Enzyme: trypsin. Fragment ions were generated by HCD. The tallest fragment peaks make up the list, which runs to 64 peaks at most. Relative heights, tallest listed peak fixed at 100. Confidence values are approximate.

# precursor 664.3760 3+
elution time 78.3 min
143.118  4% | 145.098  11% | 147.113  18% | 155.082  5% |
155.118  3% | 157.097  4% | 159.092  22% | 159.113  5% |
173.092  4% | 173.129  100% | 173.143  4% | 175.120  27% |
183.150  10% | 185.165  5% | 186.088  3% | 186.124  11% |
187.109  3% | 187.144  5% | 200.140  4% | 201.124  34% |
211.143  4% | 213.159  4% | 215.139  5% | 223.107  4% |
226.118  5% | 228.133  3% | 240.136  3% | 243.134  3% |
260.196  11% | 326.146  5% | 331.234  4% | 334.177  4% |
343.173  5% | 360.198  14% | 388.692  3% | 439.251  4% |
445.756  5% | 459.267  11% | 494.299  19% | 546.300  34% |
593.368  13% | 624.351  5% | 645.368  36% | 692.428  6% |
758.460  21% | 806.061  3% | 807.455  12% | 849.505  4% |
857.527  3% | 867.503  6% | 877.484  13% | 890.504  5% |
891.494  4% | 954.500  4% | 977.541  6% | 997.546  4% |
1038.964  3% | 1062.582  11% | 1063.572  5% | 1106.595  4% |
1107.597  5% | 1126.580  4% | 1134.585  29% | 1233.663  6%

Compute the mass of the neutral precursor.
By the relation M = (m/z − 1.00728) × 3, M is 1990.106 Da.

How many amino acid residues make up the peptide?
Residue count: 20.

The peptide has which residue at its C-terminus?
Arginine, i.e. R.

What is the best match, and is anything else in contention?
AGEPLRPGVGAEVLVSVGQR
How sure: probable, 90%

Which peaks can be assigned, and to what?
* 175.120 = y1
* 228.133 = VGA internal
* 343.173 = y3-NH3
* 360.198 = y3
* 439.251 = b9(2+)
* 459.267 = y4
* 546.300 = y5
* 624.351 = b6
* 645.368 = y6
* 758.460 = y7
* 807.455 = b17-H2O(2+)
* 857.527 = y8
* 867.503 = y17(2+)
* 877.484 = b9
* 1106.595 = a12
* 1134.585 = b12
* 1233.663 = b13

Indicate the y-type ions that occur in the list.
y1, y3, y4, y5, y6, y7, y8 and y17.

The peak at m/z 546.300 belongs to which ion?
m/z 546.300 is labelled y5, which refers to the last 5 residues (SVGQR), charge 1+.

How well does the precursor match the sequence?
Against the calculated m/z of 664.3726, the error is +5.1 ppm.

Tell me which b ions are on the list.
b6, b9, b12 and b13.